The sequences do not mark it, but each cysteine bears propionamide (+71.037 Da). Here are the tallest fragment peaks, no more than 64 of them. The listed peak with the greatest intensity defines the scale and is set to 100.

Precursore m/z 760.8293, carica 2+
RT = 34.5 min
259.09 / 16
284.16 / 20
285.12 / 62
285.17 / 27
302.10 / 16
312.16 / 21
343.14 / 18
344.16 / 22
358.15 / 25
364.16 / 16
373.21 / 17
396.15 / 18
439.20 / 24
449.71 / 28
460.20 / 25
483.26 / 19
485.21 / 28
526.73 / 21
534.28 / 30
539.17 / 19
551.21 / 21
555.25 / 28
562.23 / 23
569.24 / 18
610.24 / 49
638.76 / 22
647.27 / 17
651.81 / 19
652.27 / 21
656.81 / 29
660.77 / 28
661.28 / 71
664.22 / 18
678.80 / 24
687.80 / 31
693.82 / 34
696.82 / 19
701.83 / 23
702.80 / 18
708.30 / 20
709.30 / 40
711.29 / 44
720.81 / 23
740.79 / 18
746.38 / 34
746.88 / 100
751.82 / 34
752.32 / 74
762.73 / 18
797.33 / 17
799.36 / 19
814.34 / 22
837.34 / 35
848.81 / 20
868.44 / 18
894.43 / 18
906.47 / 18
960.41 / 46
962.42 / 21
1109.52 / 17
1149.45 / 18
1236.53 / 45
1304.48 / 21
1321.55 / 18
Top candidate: VTTACHEFFEHE - 0.99
Chemical formula: C67H93N17O22S
Calculated monoisotopic mass: 1519.6402 Da
Mass error: +2.5 ppm
Share of listed intensity explained: 28%
Backbone bonds with an ion: 8 of 11
Species: Homo sapiens
Neutral mass: 1519.644 Da
Fragment annotation: 752.32 -> p-NH3++, 285.12 -> y2, 610.24 -> y9++, 960.41 -> b8, 1236.53 -> b10, 711.29 -> y11++, 837.34 -> y6, 751.82 -> p-H2O++, 660.77 -> y10++, 708.30 -> y5, 284.16 -> b3-H2O, 396.15 -> y3-H2O, 373.21 -> b4

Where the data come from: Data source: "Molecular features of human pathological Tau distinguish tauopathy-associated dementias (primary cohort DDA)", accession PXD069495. The sample was obtained from Homo sapiens. Sample details: material: cerebral cortex; clinical group: chronic traumatic encephalopathy; extract: sarkosyl-insoluble fraction. Proteins were proteolysed with trypsin. Tandem mass spectra were obtained on timsTOF Pro.